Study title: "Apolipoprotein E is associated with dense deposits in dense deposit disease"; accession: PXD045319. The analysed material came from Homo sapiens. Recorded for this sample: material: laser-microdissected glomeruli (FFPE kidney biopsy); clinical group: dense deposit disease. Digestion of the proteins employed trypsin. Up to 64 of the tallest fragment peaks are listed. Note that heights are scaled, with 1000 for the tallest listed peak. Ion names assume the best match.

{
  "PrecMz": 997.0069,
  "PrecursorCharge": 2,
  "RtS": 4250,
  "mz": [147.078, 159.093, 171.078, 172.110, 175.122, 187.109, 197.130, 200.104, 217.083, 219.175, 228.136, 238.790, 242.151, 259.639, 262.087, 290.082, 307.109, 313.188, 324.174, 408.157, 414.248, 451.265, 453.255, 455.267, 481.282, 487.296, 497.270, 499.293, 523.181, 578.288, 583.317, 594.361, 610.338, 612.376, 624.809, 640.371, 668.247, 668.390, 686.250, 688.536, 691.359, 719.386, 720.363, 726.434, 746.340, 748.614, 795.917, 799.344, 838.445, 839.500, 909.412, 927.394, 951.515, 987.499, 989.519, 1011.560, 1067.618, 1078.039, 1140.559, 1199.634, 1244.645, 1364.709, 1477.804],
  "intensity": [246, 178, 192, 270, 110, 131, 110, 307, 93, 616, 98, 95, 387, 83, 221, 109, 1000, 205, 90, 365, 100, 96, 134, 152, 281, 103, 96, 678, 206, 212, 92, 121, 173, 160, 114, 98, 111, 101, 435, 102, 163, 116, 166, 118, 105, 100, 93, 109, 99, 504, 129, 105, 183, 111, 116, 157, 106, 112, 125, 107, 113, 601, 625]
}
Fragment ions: 147.08 -> y1, 307.11 -> y2, 408.16 -> y3, 523.18 -> y4, 686.25 -> y5, 927.39 -> y7, 187.11 -> b2, 499.29 -> b5, 612.38 -> b6, 839.50 -> b8, 290.08 -> y2-NH3, 481.28 -> b5-H2O, 594.36 -> b6-H2O, 313.19 -> int. LQA, 455.27 -> int. NLQV
What it could be:
* SVLQAINLQVQIYN(+0.98)TC(+57.02)Q | 99%
Mods: deamidation on N14 and carbamidomethylation on C16; Molecular formula: C86H141N23O29S; Calculated monoisotopic mass: 1991.9986 Da; Mass error: +0.3 ppm; Backbone bonds with an ion: 10 of 16; Species: Homo sapiens; Precursor neutral mass: 1991.999 Da